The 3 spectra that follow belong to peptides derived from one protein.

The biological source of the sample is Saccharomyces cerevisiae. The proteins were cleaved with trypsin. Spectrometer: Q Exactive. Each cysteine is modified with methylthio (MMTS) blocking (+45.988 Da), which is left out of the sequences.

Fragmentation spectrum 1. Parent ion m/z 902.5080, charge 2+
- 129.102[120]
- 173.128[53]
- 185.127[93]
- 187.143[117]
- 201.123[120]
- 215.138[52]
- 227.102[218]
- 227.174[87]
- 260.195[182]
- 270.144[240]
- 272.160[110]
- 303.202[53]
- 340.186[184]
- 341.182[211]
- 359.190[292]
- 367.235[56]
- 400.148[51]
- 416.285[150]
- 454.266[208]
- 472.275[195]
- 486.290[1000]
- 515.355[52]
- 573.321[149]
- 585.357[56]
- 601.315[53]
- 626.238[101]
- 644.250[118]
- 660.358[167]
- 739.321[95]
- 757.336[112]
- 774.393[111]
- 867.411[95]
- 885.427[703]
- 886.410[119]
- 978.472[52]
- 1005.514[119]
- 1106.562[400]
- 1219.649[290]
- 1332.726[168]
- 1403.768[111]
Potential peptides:
* ISSLALITNCVQVLGVK, firm
Annotated peaks: 1106.562 is y10; 359.190 is internal-SSLA; 1219.649 is y11; 270.144 is b3-H2O; 454.266 is b5-H2O; 472.275 is b5; 1332.726 is y12; 416.285 is y4; 201.123 is b2; 129.102 is y1-H2O; 1005.514 is y9; 1403.768 is y13; 272.160 is internal-SLA; 585.357 is b6; 303.202 is y3; 173.128 is a2; 515.355 is y5

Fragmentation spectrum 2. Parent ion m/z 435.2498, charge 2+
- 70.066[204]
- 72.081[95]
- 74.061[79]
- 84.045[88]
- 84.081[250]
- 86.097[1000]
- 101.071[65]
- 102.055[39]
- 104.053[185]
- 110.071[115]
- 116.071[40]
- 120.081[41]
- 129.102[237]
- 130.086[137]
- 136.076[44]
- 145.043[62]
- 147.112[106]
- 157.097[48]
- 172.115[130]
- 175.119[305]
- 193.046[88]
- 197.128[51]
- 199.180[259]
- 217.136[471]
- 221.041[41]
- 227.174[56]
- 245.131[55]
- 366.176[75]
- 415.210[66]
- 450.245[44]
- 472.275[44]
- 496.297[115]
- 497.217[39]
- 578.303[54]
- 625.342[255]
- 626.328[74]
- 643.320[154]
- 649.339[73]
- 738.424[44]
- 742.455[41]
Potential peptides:
* LIVEHMK, good
Annotated peaks: 86.097 is imm L/I; 199.180 is a2; 84.081 is imm K-NH3; 129.102 is y1-H2O; 104.053 is imm M; 643.320 is y5; 130.086 is y1-NH3; 110.071 is imm H; 147.112 is y1; 72.081 is imm V; 84.045 is imm E-H2O; 366.176 is internal-VEH; 415.210 is y3; 227.174 is b2; 102.055 is imm E; 497.217 is internal-VEHM

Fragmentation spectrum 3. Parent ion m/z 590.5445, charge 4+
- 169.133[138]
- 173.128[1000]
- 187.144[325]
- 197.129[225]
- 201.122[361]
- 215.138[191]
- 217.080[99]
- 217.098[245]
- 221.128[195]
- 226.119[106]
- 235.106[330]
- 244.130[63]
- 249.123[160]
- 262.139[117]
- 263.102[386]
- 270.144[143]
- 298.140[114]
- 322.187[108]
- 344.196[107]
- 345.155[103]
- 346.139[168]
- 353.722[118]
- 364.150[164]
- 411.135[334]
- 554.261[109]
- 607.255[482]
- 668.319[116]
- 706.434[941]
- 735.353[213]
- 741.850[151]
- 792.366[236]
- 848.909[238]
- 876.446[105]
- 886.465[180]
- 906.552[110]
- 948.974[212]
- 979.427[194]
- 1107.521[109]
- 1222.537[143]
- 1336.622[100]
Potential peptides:
* FDTVSILTFLDKEDKPVCDK, firm
Annotated peaks: 173.128 is internal-TV-CO; 607.255 is y5; 263.102 is b2; 201.122 is internal-TV; 411.135 is y3; 235.106 is a2; 187.144 is internal-LT-CO; 848.909 is y14 2+; 792.366 is y13 2+; 197.129 is internal-PV; 735.353 is y6; 948.974 is y16 2+; 221.128 is internal-TF-CO; 979.427 is y8; 215.138 is internal-LT; 346.139 is b3-H2O; 364.150 is b3; 249.123 is internal-TF; 741.850 is y12 2+; 1222.537 is y10; 169.133 is internal-PV-CO; 262.139 is y2; 668.319 is y11 2+; 1107.521 is y9; 554.261 is y9 2+; 217.080 is internal-DT; 244.130 is y2-H2O

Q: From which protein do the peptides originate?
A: U3 small nucleolar RNA-associated protein 10 (UTP10, P42945).